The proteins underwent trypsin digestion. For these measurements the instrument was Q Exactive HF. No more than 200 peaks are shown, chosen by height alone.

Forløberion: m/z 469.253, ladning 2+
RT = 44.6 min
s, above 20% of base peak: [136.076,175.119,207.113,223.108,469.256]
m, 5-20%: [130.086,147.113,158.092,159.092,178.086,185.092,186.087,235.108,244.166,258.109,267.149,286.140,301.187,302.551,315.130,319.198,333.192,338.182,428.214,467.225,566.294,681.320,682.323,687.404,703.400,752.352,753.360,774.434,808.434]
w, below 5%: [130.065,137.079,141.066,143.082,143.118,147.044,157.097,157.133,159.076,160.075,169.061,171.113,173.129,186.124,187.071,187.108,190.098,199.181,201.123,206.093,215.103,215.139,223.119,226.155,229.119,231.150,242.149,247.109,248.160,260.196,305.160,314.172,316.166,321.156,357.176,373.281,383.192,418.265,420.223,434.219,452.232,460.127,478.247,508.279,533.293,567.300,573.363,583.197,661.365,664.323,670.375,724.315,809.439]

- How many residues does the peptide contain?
  9 residues.

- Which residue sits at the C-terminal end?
  Lysine, written K.

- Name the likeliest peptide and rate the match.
  YAGLDVATK [99%]

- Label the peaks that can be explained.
  y1 = 147.113, y2 = 248.160, y3 = 319.198, y4 = 418.265, y5 = 533.293, y5^2 = 267.149, y7 = 703.400, y8 = 774.434, b2 = 235.108, y1-NH3 = 130.086, y3-H2O = 301.187, y4-NH3^2 = 201.123, a2 = 207.113, precursor^2 = 469.256, internal-AGL = 242.149, internal-GLD = 286.140, internal-AGLD = 357.176, immonium Y = 136.076, immonium Y 13C = 137.079

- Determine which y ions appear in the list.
  y1, y2, y3, y4, y5, y7 and y8.

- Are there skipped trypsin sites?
  None were missed.

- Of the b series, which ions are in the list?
  b2.

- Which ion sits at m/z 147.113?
  That's y1 at m/z 147.113, in other words the last residue (K), charge 1+.